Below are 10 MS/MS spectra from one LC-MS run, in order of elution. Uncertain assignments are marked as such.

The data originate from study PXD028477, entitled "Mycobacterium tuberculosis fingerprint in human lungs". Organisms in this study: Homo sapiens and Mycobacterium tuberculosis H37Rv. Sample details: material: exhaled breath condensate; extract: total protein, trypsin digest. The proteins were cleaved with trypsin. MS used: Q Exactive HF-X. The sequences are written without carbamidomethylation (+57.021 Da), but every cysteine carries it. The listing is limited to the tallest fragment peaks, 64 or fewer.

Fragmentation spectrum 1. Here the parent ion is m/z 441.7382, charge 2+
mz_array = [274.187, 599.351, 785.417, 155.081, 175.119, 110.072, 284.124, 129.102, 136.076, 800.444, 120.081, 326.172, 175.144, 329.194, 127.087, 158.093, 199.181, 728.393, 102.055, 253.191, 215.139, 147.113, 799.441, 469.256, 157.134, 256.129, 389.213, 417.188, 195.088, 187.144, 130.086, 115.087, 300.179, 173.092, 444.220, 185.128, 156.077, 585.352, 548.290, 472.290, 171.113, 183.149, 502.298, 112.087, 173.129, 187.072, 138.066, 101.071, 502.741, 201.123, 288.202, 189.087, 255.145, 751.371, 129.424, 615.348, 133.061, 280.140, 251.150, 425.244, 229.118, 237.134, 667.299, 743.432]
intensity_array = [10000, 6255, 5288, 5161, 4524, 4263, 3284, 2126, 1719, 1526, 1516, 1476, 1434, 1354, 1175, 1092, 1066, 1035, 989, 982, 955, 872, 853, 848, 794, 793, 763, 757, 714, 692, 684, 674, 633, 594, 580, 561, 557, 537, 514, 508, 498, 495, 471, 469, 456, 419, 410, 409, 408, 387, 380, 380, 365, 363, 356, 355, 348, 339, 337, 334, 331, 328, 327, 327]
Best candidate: PGEPLDVR, confident, 99%
Matched intensity: 56%
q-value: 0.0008
Peak annotations: {"102.055": "Imm-E", "112.087": "Imm-R-NH3", "127.087": "a2", "155.081": "b2", "158.093": "y1-NH3", "175.119": "y1", "187.072": "internal-GE", "201.123": "internal-LD-CO", "229.118": "internal-LD", "256.129": "a3", "274.187": "y2", "284.124": "b3", "300.179": "y5²⁺", "326.172": "internal-PLD", "389.213": "y3", "502.298": "y4", "599.351": "y5", "728.393": "y6", "785.417": "y7"}

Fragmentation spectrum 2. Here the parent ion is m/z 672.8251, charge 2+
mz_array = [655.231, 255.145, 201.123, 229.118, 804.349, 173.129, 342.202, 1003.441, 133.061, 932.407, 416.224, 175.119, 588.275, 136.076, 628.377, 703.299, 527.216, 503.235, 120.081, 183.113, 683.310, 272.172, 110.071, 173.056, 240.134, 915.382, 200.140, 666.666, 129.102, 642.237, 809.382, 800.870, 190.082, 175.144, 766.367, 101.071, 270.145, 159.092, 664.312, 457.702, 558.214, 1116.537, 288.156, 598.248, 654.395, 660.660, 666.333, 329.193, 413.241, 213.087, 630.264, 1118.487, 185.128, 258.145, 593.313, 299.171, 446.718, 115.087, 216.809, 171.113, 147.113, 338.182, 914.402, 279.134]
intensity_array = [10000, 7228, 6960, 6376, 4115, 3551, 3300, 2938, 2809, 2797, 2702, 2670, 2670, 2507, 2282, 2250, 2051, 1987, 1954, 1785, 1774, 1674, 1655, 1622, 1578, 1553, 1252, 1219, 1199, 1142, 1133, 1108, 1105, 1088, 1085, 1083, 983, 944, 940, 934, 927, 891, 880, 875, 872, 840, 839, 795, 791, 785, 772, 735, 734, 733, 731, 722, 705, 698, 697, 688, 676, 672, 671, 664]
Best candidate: DLLAQTN[Deamidated]GDSPGR, confident, 99%
Matched intensity: 38%
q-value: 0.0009
Peak annotations: {"101.071": "Imm-Q", "175.119": "y1", "201.123": "a2", "229.118": "b2", "329.193": "y3", "342.202": "b3", "413.241": "b4", "416.224": "y4", "457.702": "y9-H2O²⁺", "588.275": "y6", "664.312": "precursor-NH3²⁺", "703.299": "y7", "804.349": "y8", "914.402": "y9-H2O", "915.382": "y9-NH3", "932.407": "y9", "1003.441": "y10", "1116.537": "y11"}

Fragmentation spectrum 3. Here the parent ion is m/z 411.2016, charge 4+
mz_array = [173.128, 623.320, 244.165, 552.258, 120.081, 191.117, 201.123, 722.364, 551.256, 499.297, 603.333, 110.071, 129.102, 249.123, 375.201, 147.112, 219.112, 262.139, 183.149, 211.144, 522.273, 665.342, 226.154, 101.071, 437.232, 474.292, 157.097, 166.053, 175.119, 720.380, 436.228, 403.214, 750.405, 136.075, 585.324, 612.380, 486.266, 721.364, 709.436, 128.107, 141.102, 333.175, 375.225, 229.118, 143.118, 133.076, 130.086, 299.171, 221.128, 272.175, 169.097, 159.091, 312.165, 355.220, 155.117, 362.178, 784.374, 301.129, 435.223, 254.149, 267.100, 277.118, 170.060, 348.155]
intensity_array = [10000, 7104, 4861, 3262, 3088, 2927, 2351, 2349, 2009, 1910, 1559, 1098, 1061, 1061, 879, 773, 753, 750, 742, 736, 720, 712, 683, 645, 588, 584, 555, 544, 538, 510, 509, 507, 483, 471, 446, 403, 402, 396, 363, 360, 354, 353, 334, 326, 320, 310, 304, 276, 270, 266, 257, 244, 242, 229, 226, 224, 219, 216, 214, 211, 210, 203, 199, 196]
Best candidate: unknown

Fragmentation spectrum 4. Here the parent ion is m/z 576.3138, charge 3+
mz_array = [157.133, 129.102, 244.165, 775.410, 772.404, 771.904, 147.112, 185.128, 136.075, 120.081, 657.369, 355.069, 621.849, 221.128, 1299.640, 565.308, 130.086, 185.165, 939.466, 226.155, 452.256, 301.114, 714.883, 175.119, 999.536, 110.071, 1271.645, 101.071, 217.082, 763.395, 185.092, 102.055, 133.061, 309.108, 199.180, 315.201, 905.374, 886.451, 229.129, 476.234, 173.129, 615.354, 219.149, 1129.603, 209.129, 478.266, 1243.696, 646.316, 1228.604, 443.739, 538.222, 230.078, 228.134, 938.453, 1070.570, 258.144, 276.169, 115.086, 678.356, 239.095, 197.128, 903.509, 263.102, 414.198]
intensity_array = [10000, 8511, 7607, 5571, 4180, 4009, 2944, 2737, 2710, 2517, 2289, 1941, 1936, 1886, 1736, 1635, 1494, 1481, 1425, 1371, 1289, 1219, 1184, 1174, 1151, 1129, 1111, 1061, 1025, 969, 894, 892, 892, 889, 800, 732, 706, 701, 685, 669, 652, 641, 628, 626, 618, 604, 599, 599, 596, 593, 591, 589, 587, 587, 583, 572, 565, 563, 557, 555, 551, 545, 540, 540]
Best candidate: AINN[Deamidated]ALGGNRPAVYAPK, probable, 95%
Matched intensity: 58%
Peak annotations: {"129.102": "y1-H2O", "130.086": "y1-NH3", "136.075": "Imm-Y", "147.112": "y1", "157.133": "a2", "185.128": "b2", "226.155": "y2-H2O", "228.134": "internal-IN", "230.078": "internal-NN[Deamidated]", "244.165": "y2", "301.114": "internal-NN[Deamidated]A", "315.201": "y3", "414.198": "b4", "478.266": "y4", "565.308": "y11²⁺", "621.849": "y12²⁺", "657.369": "y13²⁺", "714.883": "y14²⁺", "763.395": "y15-NH3²⁺", "771.904": "y15²⁺", "772.404": "y15²⁺+i", "1129.603": "y11"}

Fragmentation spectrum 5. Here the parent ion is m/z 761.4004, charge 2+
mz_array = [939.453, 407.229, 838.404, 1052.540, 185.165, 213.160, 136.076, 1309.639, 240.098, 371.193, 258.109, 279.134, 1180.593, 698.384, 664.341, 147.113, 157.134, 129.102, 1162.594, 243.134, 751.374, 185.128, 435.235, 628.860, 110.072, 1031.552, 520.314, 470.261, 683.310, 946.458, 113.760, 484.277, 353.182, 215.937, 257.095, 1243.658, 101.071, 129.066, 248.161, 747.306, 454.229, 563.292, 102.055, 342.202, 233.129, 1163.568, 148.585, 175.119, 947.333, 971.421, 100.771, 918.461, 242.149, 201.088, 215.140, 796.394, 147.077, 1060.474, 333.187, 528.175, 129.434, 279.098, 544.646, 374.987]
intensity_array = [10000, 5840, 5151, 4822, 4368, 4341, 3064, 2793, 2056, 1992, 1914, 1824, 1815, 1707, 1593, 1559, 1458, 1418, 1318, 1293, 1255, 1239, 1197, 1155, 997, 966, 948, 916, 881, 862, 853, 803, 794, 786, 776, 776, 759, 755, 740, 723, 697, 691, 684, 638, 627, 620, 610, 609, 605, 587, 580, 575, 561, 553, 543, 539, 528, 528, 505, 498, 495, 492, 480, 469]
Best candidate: VLEQLTSSTQRPY, confident, 99%
Matched intensity: 64%
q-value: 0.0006
Peak annotations: {"101.071": "Imm-Q", "102.055": "Imm-E", "136.076": "Imm-Y", "185.165": "a2", "213.160": "b2", "215.140": "internal-LT", "240.098": "internal-EQ-H2O", "242.149": "internal-QL", "243.134": "internal-LE", "258.109": "internal-EQ", "279.134": "y2", "342.202": "b3", "353.182": "internal-LEQ-H2O", "371.193": "internal-LEQ", "435.235": "y3", "470.261": "b4", "484.277": "internal-LEQL", "563.292": "y4", "664.341": "y5", "751.374": "y6", "838.404": "y7", "939.453": "y8", "1052.540": "y9", "1162.594": "y10-H2O", "1163.568": "y10-NH3", "1180.593": "y10", "1243.658": "b11", "1309.639": "y11"}

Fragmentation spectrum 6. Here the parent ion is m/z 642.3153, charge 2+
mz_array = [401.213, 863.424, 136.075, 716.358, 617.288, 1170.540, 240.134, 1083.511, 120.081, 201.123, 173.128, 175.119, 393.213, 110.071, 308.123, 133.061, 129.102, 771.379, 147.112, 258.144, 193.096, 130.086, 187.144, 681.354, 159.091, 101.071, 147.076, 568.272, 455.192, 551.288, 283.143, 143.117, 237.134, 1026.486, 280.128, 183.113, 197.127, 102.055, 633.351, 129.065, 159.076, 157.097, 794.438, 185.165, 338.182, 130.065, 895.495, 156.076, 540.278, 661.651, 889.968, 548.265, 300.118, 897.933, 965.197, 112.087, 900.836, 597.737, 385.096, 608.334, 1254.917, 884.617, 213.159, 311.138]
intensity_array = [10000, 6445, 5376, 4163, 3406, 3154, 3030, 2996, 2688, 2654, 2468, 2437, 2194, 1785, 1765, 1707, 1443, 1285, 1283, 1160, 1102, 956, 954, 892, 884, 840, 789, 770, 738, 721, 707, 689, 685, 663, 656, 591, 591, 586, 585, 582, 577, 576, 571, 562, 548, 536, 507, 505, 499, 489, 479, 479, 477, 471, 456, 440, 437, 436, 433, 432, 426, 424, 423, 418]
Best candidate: ISGYFVTDPER, confident, 99%
Matched intensity: 65%
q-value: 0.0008
Peak annotations: {"102.055": "Imm-E", "112.087": "Imm-R-NH3", "120.081": "Imm-F", "136.075": "Imm-Y", "173.128": "a2", "175.119": "y1", "183.113": "b2-H2O", "201.123": "b2", "240.134": "b3-H2O", "258.144": "b3", "283.143": "internal-YF-CO", "308.123": "internal-SGY", "311.138": "internal-YF", "401.213": "y3", "455.192": "internal-SGYF", "540.278": "a5", "568.272": "b5", "617.288": "y5", "716.358": "y6", "863.424": "y7", "1026.486": "y8", "1083.511": "y9", "1170.540": "y10"}

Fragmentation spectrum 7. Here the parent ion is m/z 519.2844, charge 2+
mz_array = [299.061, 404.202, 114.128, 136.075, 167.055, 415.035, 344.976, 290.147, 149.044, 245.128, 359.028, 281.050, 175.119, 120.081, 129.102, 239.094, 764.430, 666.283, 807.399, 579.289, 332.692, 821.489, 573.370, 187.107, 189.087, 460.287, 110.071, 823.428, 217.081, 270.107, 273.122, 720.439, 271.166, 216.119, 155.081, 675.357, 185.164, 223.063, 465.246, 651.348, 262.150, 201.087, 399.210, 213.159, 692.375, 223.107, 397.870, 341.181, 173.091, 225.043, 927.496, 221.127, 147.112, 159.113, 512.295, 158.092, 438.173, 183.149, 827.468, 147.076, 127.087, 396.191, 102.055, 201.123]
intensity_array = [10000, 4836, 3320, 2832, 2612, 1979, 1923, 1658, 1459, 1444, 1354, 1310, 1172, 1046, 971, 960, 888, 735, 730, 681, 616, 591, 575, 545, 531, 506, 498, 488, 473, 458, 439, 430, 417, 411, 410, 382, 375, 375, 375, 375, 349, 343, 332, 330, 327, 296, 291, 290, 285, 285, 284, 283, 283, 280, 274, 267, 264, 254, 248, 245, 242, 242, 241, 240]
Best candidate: SETFLIATR, probable, 85%
Matched intensity: 10%
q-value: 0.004
Peak annotations: {"102.055": "Imm-E", "120.081": "Imm-F", "158.092": "y1-NH3", "175.119": "y1", "189.087": "a2", "217.081": "b2", "460.287": "y4", "573.370": "y5", "720.439": "y6", "821.489": "y7"}

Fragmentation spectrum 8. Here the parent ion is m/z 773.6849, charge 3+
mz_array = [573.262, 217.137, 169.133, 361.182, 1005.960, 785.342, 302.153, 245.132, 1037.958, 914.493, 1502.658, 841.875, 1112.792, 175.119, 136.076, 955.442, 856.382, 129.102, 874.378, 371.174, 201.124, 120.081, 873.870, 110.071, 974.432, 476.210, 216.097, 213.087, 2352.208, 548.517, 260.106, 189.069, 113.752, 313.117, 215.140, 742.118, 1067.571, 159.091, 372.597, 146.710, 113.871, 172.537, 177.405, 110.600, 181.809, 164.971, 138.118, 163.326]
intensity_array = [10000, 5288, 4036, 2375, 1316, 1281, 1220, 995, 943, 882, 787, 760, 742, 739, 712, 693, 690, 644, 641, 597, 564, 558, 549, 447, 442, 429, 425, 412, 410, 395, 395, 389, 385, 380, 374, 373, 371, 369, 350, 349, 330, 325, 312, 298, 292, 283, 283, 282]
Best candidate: IMGASITSDGFHM[Oxidation]VAPDPN[Deamidated]GER, probable, 90%
Matched intensity: 68%
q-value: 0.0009
Peak annotations: {"110.071": "Imm-H", "120.081": "Imm-F", "175.119": "y1", "189.069": "internal-MG", "201.124": "internal-SI", "213.087": "internal-PD", "215.140": "internal-IT", "216.097": "internal-GAS", "217.137": "a2", "245.132": "b2", "260.106": "internal-MGA", "302.153": "b3", "361.182": "y3", "476.210": "y4", "573.262": "y5", "785.342": "y7", "841.875": "y16-CH4SO²⁺", "856.382": "y8", "873.870": "y16²⁺", "874.378": "y16²⁺+i", "955.442": "y9", "1005.960": "y20-CH4SO²⁺", "1037.958": "y20²⁺"}

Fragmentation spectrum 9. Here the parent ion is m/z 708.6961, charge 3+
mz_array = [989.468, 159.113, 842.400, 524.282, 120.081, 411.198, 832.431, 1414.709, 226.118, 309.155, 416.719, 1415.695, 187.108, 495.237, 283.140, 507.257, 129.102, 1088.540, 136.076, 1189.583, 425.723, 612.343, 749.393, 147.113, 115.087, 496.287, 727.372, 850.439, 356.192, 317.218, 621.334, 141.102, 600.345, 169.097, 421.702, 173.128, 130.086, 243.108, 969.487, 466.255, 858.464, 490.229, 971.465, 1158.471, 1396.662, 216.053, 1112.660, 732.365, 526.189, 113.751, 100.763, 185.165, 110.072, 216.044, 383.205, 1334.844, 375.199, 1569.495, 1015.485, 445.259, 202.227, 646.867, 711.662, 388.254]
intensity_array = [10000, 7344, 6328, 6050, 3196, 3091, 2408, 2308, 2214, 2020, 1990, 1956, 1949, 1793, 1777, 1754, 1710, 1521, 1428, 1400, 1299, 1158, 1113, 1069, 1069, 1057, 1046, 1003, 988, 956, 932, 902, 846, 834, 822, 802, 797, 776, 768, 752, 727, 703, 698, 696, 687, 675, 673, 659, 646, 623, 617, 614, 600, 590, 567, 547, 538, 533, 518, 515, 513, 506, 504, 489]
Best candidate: SVPANQLPQTVFDDSHAGLK, confident, 99%
Matched intensity: 65%
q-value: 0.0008
Peak annotations: {"110.072": "Imm-H", "120.081": "Imm-F", "129.102": "y1-H2O", "130.086": "y1-NH3", "147.113": "y1", "159.113": "y3²⁺", "169.097": "b2-H2O", "187.108": "b2", "226.118": "internal-PQ", "243.108": "internal-NQ", "283.140": "internal-PAN", "317.218": "y3", "356.192": "internal-NQL", "388.254": "y4", "411.198": "internal-PANQ", "421.702": "y8²⁺", "495.237": "y9²⁺", "524.282": "internal-PANQL", "612.343": "y6", "621.334": "internal-PANQLP", "727.372": "y7", "842.400": "y8", "969.487": "y18²⁺", "971.465": "y9-H2O", "989.468": "y9", "1088.540": "y10", "1189.583": "y11", "1414.709": "y13"}

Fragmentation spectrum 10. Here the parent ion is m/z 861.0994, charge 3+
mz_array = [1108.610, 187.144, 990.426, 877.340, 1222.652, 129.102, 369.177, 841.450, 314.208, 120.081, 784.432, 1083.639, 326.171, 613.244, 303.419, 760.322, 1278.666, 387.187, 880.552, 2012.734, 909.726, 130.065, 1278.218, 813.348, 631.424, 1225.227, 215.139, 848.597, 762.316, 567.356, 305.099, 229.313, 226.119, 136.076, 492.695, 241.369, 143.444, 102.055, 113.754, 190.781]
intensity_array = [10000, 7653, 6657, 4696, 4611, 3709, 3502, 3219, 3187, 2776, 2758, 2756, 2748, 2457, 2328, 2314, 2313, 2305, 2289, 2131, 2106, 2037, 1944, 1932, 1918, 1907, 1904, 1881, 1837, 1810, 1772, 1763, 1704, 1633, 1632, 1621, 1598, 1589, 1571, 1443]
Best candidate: TIVLKPEVPLDDGDVIDSMFM[Dioxidation]SK, unlikely, 20% / TIVLKPEVPLDDGDVIDSM[Dioxidation]FMSK, unlikely, 20%
The fragments leave the site open.
Peak annotations, assuming the first: {"102.055": "Imm-E", "120.081": "Imm-F", "129.102": "y1-H2O", "187.144": "a2", "215.139": "b2", "314.208": "b3", "326.171": "internal-PEV", "613.244": "internal-PLDDGD", "762.316": "y6", "877.340": "y7", "880.552": "b8", "990.426": "y8"}